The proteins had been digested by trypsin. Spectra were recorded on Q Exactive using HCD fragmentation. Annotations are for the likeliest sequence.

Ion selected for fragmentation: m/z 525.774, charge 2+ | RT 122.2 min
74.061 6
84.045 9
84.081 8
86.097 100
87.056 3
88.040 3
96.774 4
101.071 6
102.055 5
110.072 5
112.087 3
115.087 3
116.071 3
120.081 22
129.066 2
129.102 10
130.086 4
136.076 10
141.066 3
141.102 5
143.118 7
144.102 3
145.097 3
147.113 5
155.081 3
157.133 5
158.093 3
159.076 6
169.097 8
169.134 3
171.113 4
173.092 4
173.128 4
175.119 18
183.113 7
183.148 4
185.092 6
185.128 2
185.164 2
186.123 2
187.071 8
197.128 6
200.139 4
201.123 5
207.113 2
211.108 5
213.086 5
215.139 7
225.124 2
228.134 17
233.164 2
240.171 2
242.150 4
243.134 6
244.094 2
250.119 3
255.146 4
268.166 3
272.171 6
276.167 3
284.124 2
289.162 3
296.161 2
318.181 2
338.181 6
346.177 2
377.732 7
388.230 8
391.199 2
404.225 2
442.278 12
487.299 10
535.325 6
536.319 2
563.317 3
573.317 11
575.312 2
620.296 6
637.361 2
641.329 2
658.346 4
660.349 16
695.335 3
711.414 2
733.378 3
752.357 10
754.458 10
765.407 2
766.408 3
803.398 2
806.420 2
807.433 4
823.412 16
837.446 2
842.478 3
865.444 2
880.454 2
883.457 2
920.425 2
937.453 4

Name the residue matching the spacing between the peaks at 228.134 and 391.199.
The separation is 163.065, consistent with tyrosine (Y) at residue mass 163.063.

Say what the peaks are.
86.097 = imm L/I, 175.119 = y1, 228.134 = b2, 660.349 = y6, 823.412 = y7, 442.278 = y4, 573.317 = y5, 136.076 = imm Y, 272.171 = y2, 211.108 = b2-NH3, 937.453 = y8, 200.139 = a2, 255.146 = y2-NH3, 112.087 = imm R-NH3, 87.056 = imm N, 158.093 = y1-NH3, 268.166 = int GLP, 391.199 = b3, 920.425 = y8-NH3

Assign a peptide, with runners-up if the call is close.
LNYSMGLPR (0.99)

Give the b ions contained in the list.
b2 and b3.